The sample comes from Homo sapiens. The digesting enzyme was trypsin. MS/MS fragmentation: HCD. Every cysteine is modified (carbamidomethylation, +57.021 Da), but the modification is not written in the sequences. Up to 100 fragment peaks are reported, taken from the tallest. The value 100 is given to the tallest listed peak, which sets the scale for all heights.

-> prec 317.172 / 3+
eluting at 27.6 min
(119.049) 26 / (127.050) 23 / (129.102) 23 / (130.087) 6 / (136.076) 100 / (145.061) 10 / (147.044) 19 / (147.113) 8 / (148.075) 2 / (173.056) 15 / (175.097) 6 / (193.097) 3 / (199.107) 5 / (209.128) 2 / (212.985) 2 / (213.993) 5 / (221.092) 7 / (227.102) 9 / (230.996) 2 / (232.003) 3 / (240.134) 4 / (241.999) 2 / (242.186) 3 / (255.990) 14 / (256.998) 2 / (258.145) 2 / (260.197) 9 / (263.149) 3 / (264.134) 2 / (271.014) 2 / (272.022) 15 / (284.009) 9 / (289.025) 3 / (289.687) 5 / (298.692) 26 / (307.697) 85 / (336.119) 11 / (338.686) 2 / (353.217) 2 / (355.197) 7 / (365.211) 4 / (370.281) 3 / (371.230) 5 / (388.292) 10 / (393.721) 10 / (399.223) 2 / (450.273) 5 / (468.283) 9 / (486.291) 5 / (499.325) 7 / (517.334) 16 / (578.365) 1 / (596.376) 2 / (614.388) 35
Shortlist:
- YGDPEKLK (prob. 99%)
PTMs: none
Calculated mass: 948.4916 Da
Share of listed intensity explained: 73%
Protein: ATP-sensitive inward rectifier potassium channel 10 (KCNJ10, P78508)
Position in protein: 349-356
Organism: Homo sapiens
Residues whose order the peaks leave open: none
Identified fragments: imm Y at 136.076, y5++ at 307.697, y5 at 614.388, y5-H2O++ at 298.692, y1-H2O at 129.102, y4 at 517.334, internal GD at 173.056, b3 at 336.119, y7++ at 393.721, internal GD-CO at 145.061, y3 at 388.292, internal PEKL at 468.283, y2 at 260.197, internal PE at 227.102, y1 at 147.113, internal PEK at 355.197, b2 at 221.092, y4-H2O at 499.325, y1-NH3 at 130.087, internal EKL at 371.230, internal PE-CO at 199.107, internal EK-H2O at 240.134, y6++ at 365.211, y2-H2O at 242.186, a2 at 193.097, y3-H2O at 370.281, y5-H2O at 596.376, internal EKL-H2O at 353.217, internal EK at 258.145